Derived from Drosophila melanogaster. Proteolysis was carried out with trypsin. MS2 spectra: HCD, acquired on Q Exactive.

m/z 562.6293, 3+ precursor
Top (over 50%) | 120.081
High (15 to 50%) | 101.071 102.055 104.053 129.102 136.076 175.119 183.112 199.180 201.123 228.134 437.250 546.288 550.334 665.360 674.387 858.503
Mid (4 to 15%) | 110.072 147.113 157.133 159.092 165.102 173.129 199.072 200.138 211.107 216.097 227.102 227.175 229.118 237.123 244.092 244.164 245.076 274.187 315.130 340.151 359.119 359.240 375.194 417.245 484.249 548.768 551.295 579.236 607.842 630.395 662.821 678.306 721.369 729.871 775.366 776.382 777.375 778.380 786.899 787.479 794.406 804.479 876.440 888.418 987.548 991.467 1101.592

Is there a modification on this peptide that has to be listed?
No, there is none to report.

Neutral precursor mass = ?
1684.866 Da, which is the difference m/z − 1.00728 multiplied by 3.

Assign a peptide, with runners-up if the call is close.
LNEDLNEALKELER
Match confidence: 99%

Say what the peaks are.
102.055: imm(E); 175.119: y1; 200.138: a2; 211.107: b2-NH3; 228.134: b2; 315.130: internal NEA; 340.151: b3-NH3; 359.119: internal NED; 417.245: y3; 546.288: y4; 551.295: y9(2+); 607.842: y10(2+); 665.360: y11(2+); 674.387: y5; 721.369: y12-NH3(2+); 729.871: y12(2+); 778.380: y13-NH3(2+); 786.899: y13(2+); 787.479: y6; 858.503: y7; 987.548: y8; 1101.592: y9

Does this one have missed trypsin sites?
Yes, 1; the enzyme did not cut after K10.